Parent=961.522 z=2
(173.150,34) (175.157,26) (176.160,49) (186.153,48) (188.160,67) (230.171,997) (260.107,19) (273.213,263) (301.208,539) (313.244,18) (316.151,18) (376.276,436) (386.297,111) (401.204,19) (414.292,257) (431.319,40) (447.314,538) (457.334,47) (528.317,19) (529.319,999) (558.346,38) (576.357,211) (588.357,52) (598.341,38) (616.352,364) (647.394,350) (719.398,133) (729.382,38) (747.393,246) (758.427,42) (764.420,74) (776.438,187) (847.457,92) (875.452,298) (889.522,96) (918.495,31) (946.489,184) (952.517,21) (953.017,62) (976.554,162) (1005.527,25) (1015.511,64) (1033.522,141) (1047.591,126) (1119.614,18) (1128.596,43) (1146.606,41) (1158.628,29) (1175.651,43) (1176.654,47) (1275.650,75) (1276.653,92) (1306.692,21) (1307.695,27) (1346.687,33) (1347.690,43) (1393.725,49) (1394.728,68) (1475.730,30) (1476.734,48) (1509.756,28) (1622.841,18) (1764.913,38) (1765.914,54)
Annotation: y1 = 376.276; y2 = 447.314; y3 = 576.357; y4 = 647.394; y5 = 776.438; y6 = 889.522; y7 = 976.554; y8 = 1047.591; y9 = 1175.651; y10 = 1306.692; y11 = 1393.725; b1 = 301.208; b2 = 414.292; b3 = 529.319; b4 = 616.352; b5 = 747.393; b6 = 875.452; b7 = 946.489; b8 = 1033.522; b9 = 1146.606; b10 = 1275.650; b11 = 1346.687; b12 = 1475.730; y3-H2O = 558.346; y5-H2O = 758.427; y9-NH3 = 1158.628; b4-H2O = 598.341; b5-H2O = 729.382; b8-H2O = 1015.511; b9-H2O = 1128.596; a1 = 273.213; a2 = 386.297; a4 = 588.357; a5 = 719.398; a6 = 847.457; a7 = 918.495; a8 = 1005.527; precursor-H2O++ = 952.517; precursor-NH3++ = 953.017; MQ internal = 260.107; LDS internal = 316.151; ASLE internal = 401.204; tag ion = 230.171; y9 13C = 1176.654; b10 13C = 1276.653; y10 13C = 1307.695; b11 13C = 1347.690; y11 13C = 1394.728; b12 13C = 1476.734
Putative peptide: [TMT6plex]-ALDSMQASLEAEAK[TMT6plex]
Estimated confidence: almost certain, 99%
Modified residues: a TMT 6/10/11-plex tag on the N-terminus and a TMT 6/10/11-plex tag on K14 | Molecular formula: C76[13C]8H142N18[15N]2O28S | Explained intensity: 93% | Bonds covered: 13 of 13 | Observed mass: 1921.029 Da

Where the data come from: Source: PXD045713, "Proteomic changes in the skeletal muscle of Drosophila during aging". The specimen is from Drosophila melanogaster. Recorded for this sample: run type: fraction series; strain: w1118; material: thorax (skeletal muscle), male; mixed conditions: age 1 week and 8 weeks; fraction: 13. The proteins underwent trypsin digestion. These are HCD spectra acquired on Orbitrap Fusion.